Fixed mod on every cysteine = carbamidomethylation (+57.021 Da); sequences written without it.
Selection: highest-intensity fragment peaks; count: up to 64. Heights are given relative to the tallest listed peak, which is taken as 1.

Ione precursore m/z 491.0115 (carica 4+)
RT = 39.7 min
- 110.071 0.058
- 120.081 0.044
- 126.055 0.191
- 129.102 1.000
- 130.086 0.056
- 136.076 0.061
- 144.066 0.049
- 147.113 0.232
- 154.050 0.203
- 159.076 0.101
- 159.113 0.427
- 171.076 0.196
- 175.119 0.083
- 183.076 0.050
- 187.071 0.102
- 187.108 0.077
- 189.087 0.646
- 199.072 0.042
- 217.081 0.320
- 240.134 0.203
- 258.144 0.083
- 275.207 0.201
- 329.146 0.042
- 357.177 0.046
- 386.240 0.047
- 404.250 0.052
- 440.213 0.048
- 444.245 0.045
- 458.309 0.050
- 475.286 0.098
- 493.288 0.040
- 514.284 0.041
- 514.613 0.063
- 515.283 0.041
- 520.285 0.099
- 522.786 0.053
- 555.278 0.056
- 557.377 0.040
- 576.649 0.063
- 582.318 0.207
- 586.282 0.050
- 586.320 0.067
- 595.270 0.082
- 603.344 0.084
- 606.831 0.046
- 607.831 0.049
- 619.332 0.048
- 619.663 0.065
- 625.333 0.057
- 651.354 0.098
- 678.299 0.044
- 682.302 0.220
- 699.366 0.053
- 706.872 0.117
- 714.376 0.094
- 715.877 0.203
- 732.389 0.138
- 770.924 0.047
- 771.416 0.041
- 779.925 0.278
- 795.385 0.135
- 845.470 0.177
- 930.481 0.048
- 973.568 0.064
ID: SESVKEAQEKLEQAEKK, probability 99%
Mods: none; Chemical formula: C82H141N23O32; Calculated monoisotopic mass: 1960.0113 Da; Precursor mass error: +2.8 ppm; From protein: Tropomyosin beta chain (TPM2, P07951); Protein positions: 61-77; Order not fixed by the main ion series: S3-V4, A7-E9
Peak annotations: y1-H2O 129.102 | y1-NH3 130.086 | y1 147.113 | int. SV-CO 159.113 | int. SV 187.108 | a2 189.087 | b2-H2O 199.072 | b2 217.081 | int. KE-H2O 240.134 | int. KE 258.144 | y2 275.207 | int. EAQ 329.146 | b7-H2O^2 357.177 | y3-H2O 386.240 | y3 404.250 | int. ESVK 444.245 | y4 475.286 | y13^3 520.285 | y15^3 582.318 | y5-NH3 586.320 | y5 603.344 | y10-H2O^2 606.831 | y16^3 625.333 | y11^2 651.354 | y12-H2O^2 706.872 | y6-H2O 714.376 | y12^2 715.877 | y6 732.389 | y13-H2O^2 770.924 | y13-NH3^2 771.416 | y13^2 779.925 | y7 845.470 | y8 973.568

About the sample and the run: Biological source: Homo sapiens. Conditions of this sample: clinical group: histologically normal; time: adult; material: urinary bladder; extract: SDS-PAGE gel protein fractionation; method: gel fractionation, LTQ Orbitrap Elite; fraction: 19. Method used for fragmentation: HCD.